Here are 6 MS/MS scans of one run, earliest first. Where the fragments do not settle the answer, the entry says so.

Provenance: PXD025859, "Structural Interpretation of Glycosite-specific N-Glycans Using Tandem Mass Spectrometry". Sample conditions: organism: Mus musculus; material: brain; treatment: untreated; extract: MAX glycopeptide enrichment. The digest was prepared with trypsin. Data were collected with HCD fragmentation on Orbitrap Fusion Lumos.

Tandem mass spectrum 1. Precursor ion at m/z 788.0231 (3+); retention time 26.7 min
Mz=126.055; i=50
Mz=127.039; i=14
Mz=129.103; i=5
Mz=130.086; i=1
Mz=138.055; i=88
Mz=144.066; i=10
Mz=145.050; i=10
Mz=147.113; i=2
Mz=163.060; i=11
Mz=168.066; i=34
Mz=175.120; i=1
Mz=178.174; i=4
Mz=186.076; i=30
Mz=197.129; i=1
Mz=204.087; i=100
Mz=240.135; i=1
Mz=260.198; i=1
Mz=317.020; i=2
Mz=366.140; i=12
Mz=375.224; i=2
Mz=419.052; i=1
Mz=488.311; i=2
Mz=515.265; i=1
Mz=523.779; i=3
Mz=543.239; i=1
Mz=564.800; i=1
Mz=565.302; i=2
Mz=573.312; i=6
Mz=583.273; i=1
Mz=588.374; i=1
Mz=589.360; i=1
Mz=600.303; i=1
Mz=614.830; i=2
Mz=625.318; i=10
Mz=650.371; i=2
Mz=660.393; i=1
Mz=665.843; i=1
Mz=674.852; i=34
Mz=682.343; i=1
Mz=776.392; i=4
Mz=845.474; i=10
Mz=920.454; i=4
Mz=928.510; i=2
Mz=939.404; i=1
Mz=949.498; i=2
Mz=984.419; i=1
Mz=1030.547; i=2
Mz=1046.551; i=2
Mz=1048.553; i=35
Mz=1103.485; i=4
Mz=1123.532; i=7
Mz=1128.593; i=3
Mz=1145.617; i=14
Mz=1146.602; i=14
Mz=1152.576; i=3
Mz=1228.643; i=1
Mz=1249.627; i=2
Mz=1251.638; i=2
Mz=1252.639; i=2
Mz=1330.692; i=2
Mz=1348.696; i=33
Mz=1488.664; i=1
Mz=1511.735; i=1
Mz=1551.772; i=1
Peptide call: VPGN[Glycan:HexNAc2Hex5]QTSTTLK
Chance of being right: 90%
Other possibilities: -
Formula: C94H160N16O53
Precursor error: +6.7 ppm
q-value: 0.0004
Stretches of unproven order: G3-Q5, T6-T9
Fragment annotation: 147.113 y1 | 260.198 y2 | 650.371 y6 | 949.498 y9 | 1046.551 y10 | 523.779 y10++ | 197.129 b2 | 129.103 y1-H2O | 130.086 y1-NH3 | 515.265 y10-NH3++ | 138.055 oxonium HexNAc fragment | 144.066 oxonium HexNAc fragment | 168.066 oxonium HexNAc-2H2O | 186.076 oxonium HexNAc-H2O | 204.087 oxonium HexNAc | 366.140 oxonium HexHexNAc | 573.312 Y0++ | 674.852 Y1++ | 776.392 Y2++ | 1145.617 Y0 | 1348.696 Y1 | 1551.772 Y2

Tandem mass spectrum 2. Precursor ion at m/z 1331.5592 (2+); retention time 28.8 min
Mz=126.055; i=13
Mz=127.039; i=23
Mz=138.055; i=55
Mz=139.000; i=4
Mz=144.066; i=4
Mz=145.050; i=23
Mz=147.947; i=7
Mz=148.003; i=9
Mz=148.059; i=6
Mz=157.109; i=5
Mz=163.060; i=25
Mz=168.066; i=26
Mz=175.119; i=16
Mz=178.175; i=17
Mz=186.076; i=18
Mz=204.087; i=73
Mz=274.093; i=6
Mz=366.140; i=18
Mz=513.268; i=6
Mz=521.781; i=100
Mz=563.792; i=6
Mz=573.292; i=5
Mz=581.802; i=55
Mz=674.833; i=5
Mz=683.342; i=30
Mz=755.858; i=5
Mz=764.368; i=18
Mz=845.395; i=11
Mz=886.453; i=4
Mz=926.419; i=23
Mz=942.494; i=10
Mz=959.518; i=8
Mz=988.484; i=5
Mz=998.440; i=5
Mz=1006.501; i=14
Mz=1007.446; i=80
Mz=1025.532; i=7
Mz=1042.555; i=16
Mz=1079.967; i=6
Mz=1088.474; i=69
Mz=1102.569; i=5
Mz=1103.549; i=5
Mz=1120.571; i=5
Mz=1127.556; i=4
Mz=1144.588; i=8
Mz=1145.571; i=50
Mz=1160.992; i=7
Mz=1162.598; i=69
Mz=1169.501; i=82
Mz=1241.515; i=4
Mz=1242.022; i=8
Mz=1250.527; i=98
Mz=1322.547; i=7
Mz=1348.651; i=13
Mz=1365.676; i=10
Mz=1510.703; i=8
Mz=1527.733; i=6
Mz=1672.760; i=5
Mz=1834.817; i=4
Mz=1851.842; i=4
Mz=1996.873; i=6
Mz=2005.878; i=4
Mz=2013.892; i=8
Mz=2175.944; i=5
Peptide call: unidentified

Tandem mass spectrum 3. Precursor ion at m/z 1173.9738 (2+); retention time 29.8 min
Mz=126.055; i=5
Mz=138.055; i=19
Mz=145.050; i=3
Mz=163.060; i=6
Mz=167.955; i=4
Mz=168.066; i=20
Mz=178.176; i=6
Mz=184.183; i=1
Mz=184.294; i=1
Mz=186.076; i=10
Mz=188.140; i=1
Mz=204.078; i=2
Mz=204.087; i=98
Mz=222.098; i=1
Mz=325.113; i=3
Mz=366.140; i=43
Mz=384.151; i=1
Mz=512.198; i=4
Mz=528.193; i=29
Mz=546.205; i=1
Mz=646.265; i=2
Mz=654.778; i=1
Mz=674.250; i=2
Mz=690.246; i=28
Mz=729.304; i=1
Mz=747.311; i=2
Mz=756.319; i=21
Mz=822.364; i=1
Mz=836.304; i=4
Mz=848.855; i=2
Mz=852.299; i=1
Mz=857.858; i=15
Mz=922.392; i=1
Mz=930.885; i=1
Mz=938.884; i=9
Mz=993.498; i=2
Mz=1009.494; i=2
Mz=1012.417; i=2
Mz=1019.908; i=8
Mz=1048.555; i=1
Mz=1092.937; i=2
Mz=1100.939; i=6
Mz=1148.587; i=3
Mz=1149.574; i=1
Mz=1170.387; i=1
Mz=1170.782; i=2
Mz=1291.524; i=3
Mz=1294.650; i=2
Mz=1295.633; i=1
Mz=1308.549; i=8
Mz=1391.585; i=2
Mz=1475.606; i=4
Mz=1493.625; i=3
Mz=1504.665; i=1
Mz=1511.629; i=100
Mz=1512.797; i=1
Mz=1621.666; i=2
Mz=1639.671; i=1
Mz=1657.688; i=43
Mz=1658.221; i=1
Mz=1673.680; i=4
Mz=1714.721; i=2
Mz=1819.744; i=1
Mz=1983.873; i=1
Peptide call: unassigned

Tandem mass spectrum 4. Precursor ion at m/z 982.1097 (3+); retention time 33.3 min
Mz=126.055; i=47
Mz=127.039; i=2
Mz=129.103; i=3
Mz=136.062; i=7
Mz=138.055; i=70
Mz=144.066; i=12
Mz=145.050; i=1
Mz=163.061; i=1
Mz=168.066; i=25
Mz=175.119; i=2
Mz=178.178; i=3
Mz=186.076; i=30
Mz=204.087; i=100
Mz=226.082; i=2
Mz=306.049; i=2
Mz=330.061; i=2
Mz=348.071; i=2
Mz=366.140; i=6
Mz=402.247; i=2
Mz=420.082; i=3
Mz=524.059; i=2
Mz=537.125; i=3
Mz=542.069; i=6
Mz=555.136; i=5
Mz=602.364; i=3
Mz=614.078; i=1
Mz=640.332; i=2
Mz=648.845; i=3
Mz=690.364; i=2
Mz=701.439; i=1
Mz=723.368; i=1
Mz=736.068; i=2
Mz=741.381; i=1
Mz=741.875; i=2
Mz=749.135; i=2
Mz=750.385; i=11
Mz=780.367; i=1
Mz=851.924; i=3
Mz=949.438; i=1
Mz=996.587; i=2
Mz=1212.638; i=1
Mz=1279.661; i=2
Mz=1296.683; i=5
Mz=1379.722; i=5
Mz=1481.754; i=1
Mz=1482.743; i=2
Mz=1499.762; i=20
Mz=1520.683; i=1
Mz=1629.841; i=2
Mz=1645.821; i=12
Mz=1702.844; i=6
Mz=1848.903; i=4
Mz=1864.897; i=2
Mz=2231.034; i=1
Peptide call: WTGHNVTVVQR, glycosylated (about 1648 Da of glycan, composition uncertain)
Chance of being right: 90%
Other possibilities: -
Fragment annotation: 175.119 y1 | 402.247 y3 | 602.364 y5 | 701.439 y6 | 138.055 oxonium HexNAc fragment | 144.066 oxonium HexNAc fragment | 168.066 oxonium HexNAc-2H2O | 186.076 oxonium HexNAc-H2O | 204.087 oxonium HexNAc | 366.140 oxonium HexHexNAc | 648.845 Y0++ | 750.385 Y1++ | 851.924 Y2++ | 1296.683 Y0 | 1499.762 Y1 | 1645.821 Y1+Fuc | 1702.844 Y2 | 1848.903 Y2+Fuc | 1864.897 Y3

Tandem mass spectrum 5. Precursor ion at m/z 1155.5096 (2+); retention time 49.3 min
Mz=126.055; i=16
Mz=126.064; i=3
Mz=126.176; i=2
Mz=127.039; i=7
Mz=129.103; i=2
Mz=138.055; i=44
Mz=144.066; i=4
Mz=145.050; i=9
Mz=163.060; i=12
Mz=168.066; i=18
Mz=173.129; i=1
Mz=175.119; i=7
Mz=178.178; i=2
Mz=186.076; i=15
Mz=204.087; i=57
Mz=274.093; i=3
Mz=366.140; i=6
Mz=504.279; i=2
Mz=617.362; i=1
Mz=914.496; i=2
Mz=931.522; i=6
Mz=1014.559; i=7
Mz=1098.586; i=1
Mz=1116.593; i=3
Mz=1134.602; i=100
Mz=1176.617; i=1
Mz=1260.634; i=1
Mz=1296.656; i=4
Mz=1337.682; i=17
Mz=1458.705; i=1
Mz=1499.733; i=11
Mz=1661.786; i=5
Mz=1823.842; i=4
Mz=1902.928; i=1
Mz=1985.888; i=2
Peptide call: SIN[Glycan:HexNAc2Hex6]LTLDR
Chance of being right: 90%
Other possibilities: -
Formula: C91H156N14O54
Precursor error: +6.7 ppm
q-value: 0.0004
Stretches of unproven order: S1-N3, T5-D7
Fragment annotation: 175.119 y1 | 504.279 y4 | 617.362 y5 | 173.129 a2 | 138.055 oxonium HexNAc fragment | 144.066 oxonium HexNAc fragment | 168.066 oxonium HexNAc-2H2O | 186.076 oxonium HexNAc-H2O | 204.087 oxonium HexNAc | 366.140 oxonium HexHexNAc | 931.522 Y0 | 1134.602 Y1 | 1337.682 Y2 | 1499.733 Y3 | 1661.786 Y4 | 1823.842 Y5

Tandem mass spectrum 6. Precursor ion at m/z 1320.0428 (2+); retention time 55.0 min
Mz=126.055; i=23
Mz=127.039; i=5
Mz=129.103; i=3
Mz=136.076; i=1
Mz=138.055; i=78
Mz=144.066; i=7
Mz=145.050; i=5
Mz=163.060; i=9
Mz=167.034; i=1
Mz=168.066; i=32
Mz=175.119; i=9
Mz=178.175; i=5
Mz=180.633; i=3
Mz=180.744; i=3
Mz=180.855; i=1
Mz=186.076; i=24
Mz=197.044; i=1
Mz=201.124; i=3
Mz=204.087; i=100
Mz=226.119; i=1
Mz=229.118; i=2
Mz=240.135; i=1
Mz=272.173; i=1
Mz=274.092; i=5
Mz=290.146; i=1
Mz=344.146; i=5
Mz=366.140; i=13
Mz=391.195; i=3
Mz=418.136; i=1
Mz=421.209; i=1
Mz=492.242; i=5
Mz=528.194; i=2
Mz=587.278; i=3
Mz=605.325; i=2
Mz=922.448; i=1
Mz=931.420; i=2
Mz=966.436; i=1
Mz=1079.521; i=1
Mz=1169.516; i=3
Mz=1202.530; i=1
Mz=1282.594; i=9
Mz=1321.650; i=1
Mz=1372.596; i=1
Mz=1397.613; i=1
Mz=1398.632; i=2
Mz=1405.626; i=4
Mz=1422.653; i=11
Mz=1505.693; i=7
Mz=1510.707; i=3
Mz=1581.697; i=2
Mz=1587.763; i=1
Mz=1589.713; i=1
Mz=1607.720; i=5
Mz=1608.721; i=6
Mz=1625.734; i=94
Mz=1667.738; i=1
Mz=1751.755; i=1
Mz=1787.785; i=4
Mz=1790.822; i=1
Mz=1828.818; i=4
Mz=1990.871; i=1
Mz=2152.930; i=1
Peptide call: DLDLSC[Carbamidomethyl]N[Glycan:HexNAc2Hex5]ITTDR
Chance of being right: 90%
Other possibilities: -
Formula: C102H171N19O59S
Precursor error: +1.0 ppm
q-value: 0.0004
From protein: Prostaglandin F2 receptor negative regulator (Ptgfrn, Q9WV91)
Stretches of unproven order: D1-L2, S5-N7
Fragment annotation: 175.119 y1 | 290.146 y2 | 391.195 y3 | 492.242 y4 | 605.325 y5 | 966.436 y8 | 1079.521 y9 | 229.118 b2 | 344.146 b3 | 931.420 b8 | 201.124 a2 | 138.055 oxonium HexNAc fragment | 144.066 oxonium HexNAc fragment | 168.066 oxonium HexNAc-2H2O | 186.076 oxonium HexNAc-H2O | 204.087 oxonium HexNAc | 366.140 oxonium HexHexNAc | 528.194 oxonium Hex2HexNAc | 1422.653 Y0 | 1625.734 Y1 | 1828.818 Y2 | 1990.871 Y3 | 2152.930 Y4